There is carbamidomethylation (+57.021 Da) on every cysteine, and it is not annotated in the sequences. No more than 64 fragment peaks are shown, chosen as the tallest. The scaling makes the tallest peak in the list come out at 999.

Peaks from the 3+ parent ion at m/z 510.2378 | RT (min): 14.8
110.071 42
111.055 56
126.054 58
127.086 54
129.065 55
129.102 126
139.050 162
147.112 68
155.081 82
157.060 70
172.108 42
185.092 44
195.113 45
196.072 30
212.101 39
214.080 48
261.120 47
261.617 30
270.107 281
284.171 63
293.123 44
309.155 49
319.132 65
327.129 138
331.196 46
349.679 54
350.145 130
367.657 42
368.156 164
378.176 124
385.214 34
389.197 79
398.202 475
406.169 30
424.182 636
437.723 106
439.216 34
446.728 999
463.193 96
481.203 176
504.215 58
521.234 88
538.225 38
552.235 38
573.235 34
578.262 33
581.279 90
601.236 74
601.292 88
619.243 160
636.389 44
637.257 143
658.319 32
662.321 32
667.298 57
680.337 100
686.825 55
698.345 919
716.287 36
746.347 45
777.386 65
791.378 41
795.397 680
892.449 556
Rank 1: (+42.01)-GGGPGPGDPPPSETHK
Confidence in the match: confident
Modified residues: acetylation on the N-terminus
Elemental formula: C65H97N19O24
Error: -2.5 ppm
Matched intensity: 85%
Bonds covered: 10 of 15
Protein match: Ras-related protein R-Ras (RRAS, P10301)
Species: Homo sapiens
Measured neutral mass: 1527.692 Da
Residues the ladder does not order: G1-G2, P4-G5, P6-D8, S12-E13
Ion assignments:
imm H: 110.071
int GP-CO: 127.086
a2: 129.065
y1-H2O: 129.102
b2-H2O: 139.050
y1: 147.112
int GP: 155.081
b2: 157.060
int PS: 185.092
int PP: 195.113
b3-H2O: 196.072
int GGP: 212.101
b3: 214.080
int PGD: 270.107
y2: 284.171
b4-H2O: 293.123
int GPGP: 309.155
int GPGD: 327.129
y6++: 349.679
b5-H2O: 350.145
b5: 368.156
y3: 385.214
y7-H2O++: 389.197
y7++: 398.202
int PGPGD: 424.182
y8-H2O++: 437.723
y13+++: 439.216
y8++: 446.728
b7-H2O: 504.215
int PGPGDP: 521.234
y11++: 581.279
y5: 601.292
b8-H2O: 619.243
b8: 637.257
y13++: 658.319
y6-H2O: 680.337
y14++: 686.825
y6: 698.345
y7-H2O: 777.386
y7: 795.397
y8: 892.449

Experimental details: Species sampled: Homo sapiens. The peptides come from proteins digested with trypsin. The fragmentation method was HCD.